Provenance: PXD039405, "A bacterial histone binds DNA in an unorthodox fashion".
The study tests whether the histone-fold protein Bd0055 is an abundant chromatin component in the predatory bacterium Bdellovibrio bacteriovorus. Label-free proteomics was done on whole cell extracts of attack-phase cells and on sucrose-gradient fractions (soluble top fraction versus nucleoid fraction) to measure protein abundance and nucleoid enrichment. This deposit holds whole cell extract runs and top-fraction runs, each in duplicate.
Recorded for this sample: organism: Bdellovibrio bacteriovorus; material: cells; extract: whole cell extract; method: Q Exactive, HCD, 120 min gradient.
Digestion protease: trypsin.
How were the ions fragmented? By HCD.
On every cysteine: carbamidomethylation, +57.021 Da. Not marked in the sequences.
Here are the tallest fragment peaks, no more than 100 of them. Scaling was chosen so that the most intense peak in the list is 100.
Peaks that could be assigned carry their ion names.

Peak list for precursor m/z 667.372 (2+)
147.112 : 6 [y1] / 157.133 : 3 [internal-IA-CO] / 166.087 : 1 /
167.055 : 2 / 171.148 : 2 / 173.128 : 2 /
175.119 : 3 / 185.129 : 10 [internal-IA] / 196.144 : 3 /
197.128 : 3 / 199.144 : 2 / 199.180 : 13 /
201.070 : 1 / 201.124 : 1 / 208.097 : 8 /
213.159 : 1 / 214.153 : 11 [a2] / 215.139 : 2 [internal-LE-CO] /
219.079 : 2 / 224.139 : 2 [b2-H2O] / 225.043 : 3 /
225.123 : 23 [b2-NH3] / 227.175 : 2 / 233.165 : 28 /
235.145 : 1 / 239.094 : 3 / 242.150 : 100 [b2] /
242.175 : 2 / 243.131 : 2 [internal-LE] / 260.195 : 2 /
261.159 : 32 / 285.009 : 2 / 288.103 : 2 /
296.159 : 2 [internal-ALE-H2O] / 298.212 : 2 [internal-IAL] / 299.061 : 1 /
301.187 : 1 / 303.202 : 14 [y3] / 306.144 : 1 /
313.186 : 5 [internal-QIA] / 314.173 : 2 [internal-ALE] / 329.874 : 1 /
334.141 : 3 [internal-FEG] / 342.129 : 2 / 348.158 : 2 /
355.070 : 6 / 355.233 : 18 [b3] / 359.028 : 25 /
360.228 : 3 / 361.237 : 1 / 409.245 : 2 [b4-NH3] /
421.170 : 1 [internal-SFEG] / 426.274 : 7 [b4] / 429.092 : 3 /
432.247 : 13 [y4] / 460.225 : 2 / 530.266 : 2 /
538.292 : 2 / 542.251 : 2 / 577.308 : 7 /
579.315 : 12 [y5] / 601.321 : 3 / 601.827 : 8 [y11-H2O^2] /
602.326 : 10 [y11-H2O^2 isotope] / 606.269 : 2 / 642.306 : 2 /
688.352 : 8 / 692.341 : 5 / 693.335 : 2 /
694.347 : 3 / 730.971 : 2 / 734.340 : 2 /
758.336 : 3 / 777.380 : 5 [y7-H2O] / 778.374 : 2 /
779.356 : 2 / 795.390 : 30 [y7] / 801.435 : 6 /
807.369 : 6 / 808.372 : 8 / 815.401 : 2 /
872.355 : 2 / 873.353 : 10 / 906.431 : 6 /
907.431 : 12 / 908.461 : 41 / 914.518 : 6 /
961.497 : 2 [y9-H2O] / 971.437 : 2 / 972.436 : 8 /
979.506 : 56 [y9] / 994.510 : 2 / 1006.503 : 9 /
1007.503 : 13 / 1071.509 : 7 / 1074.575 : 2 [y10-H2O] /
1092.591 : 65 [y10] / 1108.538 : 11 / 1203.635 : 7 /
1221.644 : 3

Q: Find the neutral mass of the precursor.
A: The expression (m/z − 1.00728) × 2 evaluates to 1332.729 Da.

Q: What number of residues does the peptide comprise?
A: A total of 12 residues.

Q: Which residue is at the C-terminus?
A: Lysine, K.

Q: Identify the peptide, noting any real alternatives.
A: IQIALESFEGVK
Confidence: 99%
Probably mixed in: MSSLLISPEDLK, charge 2, m/z 666.86; its peaks: b2 219.08; y2 260.20; y5 601.32; y6 688.35; y7 801.44; y8 914.52